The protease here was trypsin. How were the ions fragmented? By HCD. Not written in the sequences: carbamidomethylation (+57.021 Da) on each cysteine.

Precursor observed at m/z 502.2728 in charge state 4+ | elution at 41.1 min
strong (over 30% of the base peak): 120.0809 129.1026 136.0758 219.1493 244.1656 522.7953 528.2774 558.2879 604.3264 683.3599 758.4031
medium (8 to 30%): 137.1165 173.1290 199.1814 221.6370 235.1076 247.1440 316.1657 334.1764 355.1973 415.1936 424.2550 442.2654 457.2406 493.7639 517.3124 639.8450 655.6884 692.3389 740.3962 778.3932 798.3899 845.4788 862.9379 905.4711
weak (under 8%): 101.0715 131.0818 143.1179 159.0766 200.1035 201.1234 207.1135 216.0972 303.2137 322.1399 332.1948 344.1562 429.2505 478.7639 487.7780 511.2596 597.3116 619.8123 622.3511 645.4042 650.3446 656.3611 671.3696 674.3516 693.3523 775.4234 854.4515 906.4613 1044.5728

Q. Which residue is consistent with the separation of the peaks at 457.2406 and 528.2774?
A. Gap: 71.0368 | Match: alanine (A) | Residue mass: 71.0371

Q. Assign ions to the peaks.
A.
| m/z | ion |
|---|---|
| 303.2137 | y2 +RK |
| 517.3124 | y4 +VD |
| 645.4042 | y5 +K |
| 845.4788 | y7 +AE |
| 1044.5728 | y9 +AQ |
| 522.7953 | y9++ |
| 604.3264 | y10++ +Y |
| 639.8450 | y11++ +A |
| 683.3599 | y12++ +S |
| 775.4234 | y14++ +AL |
| 201.1234 | b2 +IS |
| 457.2406 | b4 +QQ |
| 528.2774 | b5 +A |
| 129.1026 | y1-H2O |
| 478.7639 | y8-NH3++ |
| 674.3516 | y12-H2O++ |
| 173.1290 | a2 |
| 322.1399 | int. SAY |
| 344.1562 | int. SQQ |
| 415.1936 | int. SQQA |
| 101.0715 | Q immonium |
| 136.0758 | Y immonium |

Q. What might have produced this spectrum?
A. ISQQALSAYAQAEKVDRK (very high, 99%)

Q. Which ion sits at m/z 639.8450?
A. The peak at m/z 639.8450 is y11++: the last 11 residues (AYAQAEKVDRK), charge 2+.